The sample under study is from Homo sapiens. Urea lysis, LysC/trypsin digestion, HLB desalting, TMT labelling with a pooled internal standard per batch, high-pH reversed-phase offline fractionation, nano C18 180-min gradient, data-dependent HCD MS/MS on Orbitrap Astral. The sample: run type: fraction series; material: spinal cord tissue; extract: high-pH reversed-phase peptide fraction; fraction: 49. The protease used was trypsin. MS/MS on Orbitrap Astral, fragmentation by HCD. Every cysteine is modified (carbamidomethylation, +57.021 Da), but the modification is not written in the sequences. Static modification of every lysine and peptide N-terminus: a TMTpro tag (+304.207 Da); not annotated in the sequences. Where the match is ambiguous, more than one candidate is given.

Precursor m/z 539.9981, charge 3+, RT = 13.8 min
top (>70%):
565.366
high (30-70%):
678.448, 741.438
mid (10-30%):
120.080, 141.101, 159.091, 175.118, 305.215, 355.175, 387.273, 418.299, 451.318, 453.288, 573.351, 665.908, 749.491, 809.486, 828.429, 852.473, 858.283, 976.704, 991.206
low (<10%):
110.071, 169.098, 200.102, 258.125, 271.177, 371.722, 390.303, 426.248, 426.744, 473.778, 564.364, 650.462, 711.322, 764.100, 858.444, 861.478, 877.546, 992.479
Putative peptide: IFIAQPAWVLR
Confidence in the match: secure, 99%
Close rivals: none
Precursor error: -0.2 ppm | Precursor neutral mass: 1616.972 Da
Assignments:
565.366  b2
741.438  y6
678.448  b3
418.299  b1
120.080  Imm-F
355.175  internal-PAW
159.091  Imm-W
573.351  y4
141.101  internal-PA-CO
175.118  y1
852.473  y7-NH3
749.491  b4
305.215  tag ion
387.273  y3
258.125  internal-AW
650.462  a3
390.303  a1
271.177  y2-NH3
877.546  b5
200.102  internal-AQ
169.098  internal-PA
426.744  y7-NH3^2+